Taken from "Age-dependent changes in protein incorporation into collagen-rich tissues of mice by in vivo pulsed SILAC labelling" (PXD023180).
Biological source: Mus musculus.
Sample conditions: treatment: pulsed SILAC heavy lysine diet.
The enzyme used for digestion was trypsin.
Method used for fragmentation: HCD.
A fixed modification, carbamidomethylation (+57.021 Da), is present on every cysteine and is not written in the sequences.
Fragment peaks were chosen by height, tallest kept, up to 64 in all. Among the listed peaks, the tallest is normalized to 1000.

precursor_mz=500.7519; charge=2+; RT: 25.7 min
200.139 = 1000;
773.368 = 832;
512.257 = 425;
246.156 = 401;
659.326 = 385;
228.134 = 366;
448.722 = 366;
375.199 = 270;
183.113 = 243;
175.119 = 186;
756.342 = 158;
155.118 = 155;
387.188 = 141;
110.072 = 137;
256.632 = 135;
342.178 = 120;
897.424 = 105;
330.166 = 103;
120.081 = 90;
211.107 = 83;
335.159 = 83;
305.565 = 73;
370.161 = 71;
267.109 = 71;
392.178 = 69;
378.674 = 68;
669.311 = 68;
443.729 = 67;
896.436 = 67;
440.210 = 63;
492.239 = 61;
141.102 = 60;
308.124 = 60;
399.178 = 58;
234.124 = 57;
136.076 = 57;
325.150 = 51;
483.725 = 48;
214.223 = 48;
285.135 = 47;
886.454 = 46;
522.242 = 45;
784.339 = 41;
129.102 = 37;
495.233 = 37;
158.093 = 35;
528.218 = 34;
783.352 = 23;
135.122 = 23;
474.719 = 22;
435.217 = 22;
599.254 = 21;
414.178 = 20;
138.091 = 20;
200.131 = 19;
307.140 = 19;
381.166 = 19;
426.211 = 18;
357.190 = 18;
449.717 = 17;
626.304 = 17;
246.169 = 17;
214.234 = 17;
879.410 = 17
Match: NLNFHEAR
Confidence: confident
Mods: none
Elemental formula: C43H65N15O13
Monoisotopic mass: 999.4886 Da
Share of listed intensity explained: 73%
Cleavages seen: 7 of 7
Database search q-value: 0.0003
Protein's organism: Mus musculus
Specificity: one end was not made by the enzyme
Stretches of unproven order: none
Ions assigned: 175.119 -> y1, 246.156 -> y2, 375.199 -> y3, 512.257 -> y4, 256.632 -> y4(2+), 659.326 -> y5, 330.166 -> y5(2+), 773.368 -> y6, 387.188 -> y6(2+), 886.454 -> y7, 443.729 -> y7(2+), 228.134 -> b2, 342.178 -> b3, 626.304 -> b5, 158.093 -> y1-17, 357.190 -> y3-18, 495.233 -> y4-17, 756.342 -> y6-17, 378.674 -> y6-17(2+), 435.217 -> y7-17(2+), 211.107 -> b2-17, 325.150 -> b3-17, 200.139 -> a2, 492.239 -> precursor-17(2+), 267.109 -> internal HE, 285.135 -> internal FH, 399.178 -> internal NFH, 414.178 -> internal FHE, 528.218 -> internal NFHE, 110.072 -> H immonium, 120.081 -> F immonium